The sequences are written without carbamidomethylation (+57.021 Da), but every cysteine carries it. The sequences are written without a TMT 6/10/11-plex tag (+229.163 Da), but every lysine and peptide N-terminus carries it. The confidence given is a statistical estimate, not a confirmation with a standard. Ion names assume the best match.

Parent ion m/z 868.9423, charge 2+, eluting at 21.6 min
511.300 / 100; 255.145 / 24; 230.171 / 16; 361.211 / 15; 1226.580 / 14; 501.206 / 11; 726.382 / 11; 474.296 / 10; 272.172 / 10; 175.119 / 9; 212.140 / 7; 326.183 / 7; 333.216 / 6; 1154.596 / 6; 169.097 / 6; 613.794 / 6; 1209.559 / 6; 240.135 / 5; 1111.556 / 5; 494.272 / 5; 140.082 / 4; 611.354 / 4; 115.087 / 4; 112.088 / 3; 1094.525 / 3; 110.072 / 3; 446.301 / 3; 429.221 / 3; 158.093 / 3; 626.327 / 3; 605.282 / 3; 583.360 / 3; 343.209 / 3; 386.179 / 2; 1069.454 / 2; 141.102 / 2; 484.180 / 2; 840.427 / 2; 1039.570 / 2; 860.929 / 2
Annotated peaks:
175.119: y1
272.172: y2
343.209: y3
511.300: y5
626.327: y6
361.211: b1
474.296: b2
611.354: b3
726.382: b4
840.427: b5
1111.556: b7
1226.580: b8
613.794: b8++
158.093: y1-NH3
255.145: y2-NH3
326.183: y3-NH3
494.272: y5-NH3
1094.525: b7-NH3
1209.559: b8-NH3
605.282: b8-NH3++
333.216: a1
446.301: a2
583.360: a3
141.102: PA-CO internal
169.097: PA internal
240.135: PAA internal
386.179: DNR internal
501.206: DNRD internal
110.072: H immonium
112.088: R-NH3 immonium
230.171: cleaved tag
Interpretation: MLHDNRDDPAAPR
Assignment confidence: 0.99
Mods: only the fixed ones
Molecular formula: C69[13C]4H118N23[15N]O23S
Monoisotopic mass: 1735.8627 Da
Precursor error: +4.2 ppm
Bonds covered: 10 of 12
Protein match: PDZ and LIM domain protein 3 (Pdlim3, O70209)
Location: 188-200
Stretches of unproven order: R6-D7, P9-A10

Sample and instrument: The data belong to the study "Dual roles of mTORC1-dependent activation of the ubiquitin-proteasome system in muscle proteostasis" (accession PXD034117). The origin of the sample is Mus musculus. Experimental condition: material: skeletal muscle. Enzymatic digestion was performed using trypsin. Instrument used: Q Exactive HF.